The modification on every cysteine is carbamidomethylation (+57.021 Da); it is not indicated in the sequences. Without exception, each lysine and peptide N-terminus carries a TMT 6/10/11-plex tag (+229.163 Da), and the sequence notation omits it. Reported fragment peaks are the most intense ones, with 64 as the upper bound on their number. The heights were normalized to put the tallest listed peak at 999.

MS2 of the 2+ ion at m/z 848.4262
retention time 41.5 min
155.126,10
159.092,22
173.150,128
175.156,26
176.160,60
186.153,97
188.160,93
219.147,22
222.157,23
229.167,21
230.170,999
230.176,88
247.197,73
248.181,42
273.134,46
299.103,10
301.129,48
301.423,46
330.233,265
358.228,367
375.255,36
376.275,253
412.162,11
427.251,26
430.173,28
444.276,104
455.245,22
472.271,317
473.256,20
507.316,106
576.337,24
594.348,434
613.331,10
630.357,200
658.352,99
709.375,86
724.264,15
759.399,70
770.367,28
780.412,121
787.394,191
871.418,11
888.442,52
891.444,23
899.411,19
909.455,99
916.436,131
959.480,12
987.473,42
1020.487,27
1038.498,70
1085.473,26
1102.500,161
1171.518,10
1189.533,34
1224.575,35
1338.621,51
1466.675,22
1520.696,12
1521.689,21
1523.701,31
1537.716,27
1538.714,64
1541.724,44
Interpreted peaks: y1 (376.275), y2 (507.316), y3 (594.348), y4 (709.375), y5 (780.412), y6 (909.455), y7 (1038.498), y8 (1224.575), y9 (1338.621), b1 (358.228), b2 (472.271), b3 (658.352), b4 (787.394), b5 (916.436), b6 (987.473), b7 (1102.500), b8 (1189.533), y3-H2O (576.337), y6-H2O (891.444), y7-H2O (1020.487), b2-NH3 (455.245), b4-NH3 (770.367), b5-NH3 (899.411), b7-NH3 (1085.473), b8-H2O (1171.518), a1 (330.233), a2 (444.276), a3 (630.357), a4 (759.399), a5 (888.442), a6 (959.480), internal NW-CO (273.134), internal NW (301.129), internal NWE-H2O (412.162), internal NWE (430.173), immonium W (159.092), tag ion (230.170)
Best candidate: QNWEEADSMK - 99%
PTMs: only the fixed ones | Elemental formula: C67[13C]8H116N16[15N]2O24S | Error: +2.3 ppm | Intensity explained: 81% | Cleavages seen: 9 of 9 | Protein: TNF receptor-associated factor 3 (Traf3, Q60803) | Organism: Mus musculus | Neutral mass: 1694.838 Da | Order not fixed by the main ion series: none

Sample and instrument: The sample was prepared from Mus musculus. Insoluble proteome of hippocampus from 12-month-old wild-type and N40K transgenic mice (splicing-related Alzheimer's disease model) was profiled to find protein changes in insoluble fractions. Samples were TMT-multiplexed and fractionated by basic pH reverse-phase chromatography before LC-MS/MS. The sample: run type: fraction series; material: hippocampus; time: 12 months of age; extract: RIPA-insoluble fraction (8 M urea, 2% SDS); tmt mix: wild type and N40K transgenic; fraction: 30. Digested with trypsin. Acquisition details: instrument Q Exactive HF, fragmentation HCD.